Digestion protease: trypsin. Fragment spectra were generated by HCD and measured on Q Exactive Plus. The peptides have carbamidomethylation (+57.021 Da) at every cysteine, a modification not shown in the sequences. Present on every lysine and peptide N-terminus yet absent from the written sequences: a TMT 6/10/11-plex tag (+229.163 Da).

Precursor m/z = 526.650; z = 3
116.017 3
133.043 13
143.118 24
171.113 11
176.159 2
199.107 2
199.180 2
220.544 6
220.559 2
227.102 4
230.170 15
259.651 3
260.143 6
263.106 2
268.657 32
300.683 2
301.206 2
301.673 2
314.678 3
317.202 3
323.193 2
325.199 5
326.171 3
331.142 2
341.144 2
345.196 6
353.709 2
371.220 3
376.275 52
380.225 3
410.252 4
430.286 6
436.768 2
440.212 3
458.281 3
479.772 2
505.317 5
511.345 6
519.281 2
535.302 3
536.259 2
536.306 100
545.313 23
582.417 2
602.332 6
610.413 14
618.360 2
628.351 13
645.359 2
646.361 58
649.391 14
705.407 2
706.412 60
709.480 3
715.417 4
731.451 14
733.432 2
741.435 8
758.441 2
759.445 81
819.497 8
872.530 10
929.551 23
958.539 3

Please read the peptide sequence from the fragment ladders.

The precursor ion (m/z 526.650, charge 3+) has a neutral mass of 1576.928 Da.

Series: y; read from: C-terminus; start: water plus a proton (19.018):
y1 376.275: +357.257 = K(+229.16)
y2 536.306: +160.031 = C(+57.02)
y3 649.391: +113.085 = L/I
y4 706.412: +57.021 = G
y5 819.497: +113.085 = L/I
What remains between the final y ion and the whole peptide (MH+)? 758.44 = a gap (residues unknown)

b series, read from the N-terminus, starting from a proton (1.007):
b1 317.202: +316.195 = S with the terminal +229.16
b2 430.286: +113.084 = L/I
b3 545.313: +115.027 = D
b4 646.361: +101.048 = T
b5 759.445: +113.084 = L/I
b6 872.530: +113.085 = L/I
b7 929.551: +57.021 = G
From the final b ion to the full peptide (MH+, water subtracted): 630.37 = a gap (residues unknown)

SLDTLIGLCK matches; calculated mass 1576.926 Da. The masses do not tell L from I, so that choice is not read from the ladders.

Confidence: 0.99
Fragment assignments: 376.275 y1; 536.306 y2; 268.657 y2++; 649.391 y3; 325.199 y3++; 706.412 y4; 353.709 y4++; 819.497 y5; 410.252 y5++; 317.202 b1; 430.286 b2; 545.313 b3; 646.361 b4; 759.445 b5; 872.530 b6; 929.551 b7; 519.281 y2-NH3; 260.143 y2-NH3++; 345.196 y4-NH3++; 458.281 y6-NH3++; 628.351 b4-H2O; 741.435 b5-H2O; 731.451 a5; 143.118 int. IG-CO; 171.113 int. IG; 331.142 int. GLC; 133.043 immonium C(cam); 230.170 cleaved tag
Another precursor seems to contribute: APLVVPEVNPQDLEK [z=4] - 505.317 y2; 511.345 b3; 610.413 b4; 709.480 b5; 733.432 y4; 958.539 y6